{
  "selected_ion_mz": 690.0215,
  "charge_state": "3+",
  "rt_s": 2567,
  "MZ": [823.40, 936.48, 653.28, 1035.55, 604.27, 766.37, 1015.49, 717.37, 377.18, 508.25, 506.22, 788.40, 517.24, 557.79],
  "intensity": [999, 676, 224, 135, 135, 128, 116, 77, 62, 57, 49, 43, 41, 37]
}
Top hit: LC(+71.04)SASAIASGTVLGLFEDSR
How sure: 65%
Matched peaks: [(377.18, "y3"), (506.22, "y4"), (653.28, "y5"), (766.37, "y6"), (823.40, "y7"), (936.48, "y8"), (1035.55, "y9"), (604.27, "b6"), (717.37, "b7"), (788.40, "b8"), (1015.49, "b11-18")]

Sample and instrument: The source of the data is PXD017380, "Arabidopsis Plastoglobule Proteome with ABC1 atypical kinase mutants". Derived from Arabidopsis thaliana. The sample: strain: Col-0; time: 2.5 weeks growth; medium: soil, 16 hour photoperiod. The peptides result from digestion with trypsin. Acquisition instrument: Q Exactive.